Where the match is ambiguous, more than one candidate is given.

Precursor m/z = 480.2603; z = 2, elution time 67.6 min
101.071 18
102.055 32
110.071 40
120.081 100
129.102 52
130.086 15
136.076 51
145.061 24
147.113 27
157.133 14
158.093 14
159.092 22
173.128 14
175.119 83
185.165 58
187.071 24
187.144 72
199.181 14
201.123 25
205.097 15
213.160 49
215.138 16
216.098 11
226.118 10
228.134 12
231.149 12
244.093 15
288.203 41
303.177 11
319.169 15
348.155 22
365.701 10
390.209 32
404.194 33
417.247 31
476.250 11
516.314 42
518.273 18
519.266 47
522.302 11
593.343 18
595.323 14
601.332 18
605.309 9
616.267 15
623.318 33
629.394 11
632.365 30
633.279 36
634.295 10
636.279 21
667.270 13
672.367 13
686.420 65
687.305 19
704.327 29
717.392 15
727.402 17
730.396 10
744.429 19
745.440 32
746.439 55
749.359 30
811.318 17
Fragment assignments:
* 102.06 = imm. E
* 145.06 = b2
* 158.09 = y1-NH3
* 175.12 = y1
* 288.20 = y2
* 417.25 = y3
* 516.31 = y4
* 629.39 = y5
* 686.42 = y6
Peptide matches:
- SGEGLVELR [near certain, 99%]
Formula: C40H70N12O15; Precursor mass error: -2.4 ppm; Bond coverage: 7 of 8; From protein: Prohibitin (DPMN_007351, A0A9D4RVY5); Observed mass: 958.506 Da; Cleavage: one end was not made by the enzyme

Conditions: Organism: Dreissena rostriformis bugensis. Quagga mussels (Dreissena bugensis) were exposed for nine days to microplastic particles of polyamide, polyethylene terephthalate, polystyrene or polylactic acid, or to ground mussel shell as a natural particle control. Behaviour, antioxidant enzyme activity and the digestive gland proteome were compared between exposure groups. The sample: material: digestive gland. The protease used was trypsin. Measured on Q Exactive HF-X.